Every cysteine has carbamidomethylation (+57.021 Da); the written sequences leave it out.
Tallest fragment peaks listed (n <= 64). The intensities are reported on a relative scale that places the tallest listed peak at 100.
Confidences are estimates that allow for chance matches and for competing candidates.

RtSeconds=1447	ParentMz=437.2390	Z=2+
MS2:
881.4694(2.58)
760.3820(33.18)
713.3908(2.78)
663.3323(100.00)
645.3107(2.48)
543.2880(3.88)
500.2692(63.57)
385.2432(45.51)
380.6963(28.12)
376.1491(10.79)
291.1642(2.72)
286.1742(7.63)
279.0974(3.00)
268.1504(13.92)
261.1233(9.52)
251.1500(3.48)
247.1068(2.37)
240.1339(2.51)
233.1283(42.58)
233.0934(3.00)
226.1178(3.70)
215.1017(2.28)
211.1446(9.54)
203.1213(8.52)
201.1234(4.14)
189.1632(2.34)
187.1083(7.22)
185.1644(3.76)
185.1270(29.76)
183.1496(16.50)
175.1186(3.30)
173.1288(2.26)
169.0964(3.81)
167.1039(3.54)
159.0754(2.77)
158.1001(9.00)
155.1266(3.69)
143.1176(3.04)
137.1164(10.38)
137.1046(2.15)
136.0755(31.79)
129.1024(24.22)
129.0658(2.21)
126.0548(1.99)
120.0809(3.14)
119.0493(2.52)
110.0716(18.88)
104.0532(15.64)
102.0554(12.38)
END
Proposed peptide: LPYDVTR(+10)
How sure: high, 99%
Other possibilities: none
Formula: C33[13C]6H62N6[15N]4O12
Theoretical neutral mass: 872.4631 Da
Intensity explained: 71%
Backbone bonds with an ion: 6 of 6
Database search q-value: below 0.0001
Precursor neutral mass: 872.463 Da
Ions assigned: 663.3323 [y5], 500.2692 [y4], 385.2432 [y3], 233.1283 [int(PY-CO)], 760.3820 [y6], 136.0755 [immonium Y], 185.1270 [y1], 380.6963 [y6²⁺], 183.1496 [a2], 376.1491 [int(PYD)], 211.1446 [b2], 261.1233 [int(PY)], 286.1742 [y2], 187.1083 [int(DV-CO)], 201.1234 [int(VT)], 279.0974 [int(YD)], 215.1017 [int(DV)], 173.1288 [int(VT-CO)]

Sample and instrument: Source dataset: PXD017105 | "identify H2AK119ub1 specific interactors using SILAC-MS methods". The sample was obtained from Homo sapiens. Conditions of this sample: strain: HEK293T; material: nuclear extract pull-down; extract: mononucleosome pull-down, in-gel digest; bait: H2AK119ub1 mononucleosome and unmodified H2A mononucleosome mixed. Peptides were generated by digestion with trypsin. These are HCD spectra acquired on Q Exactive.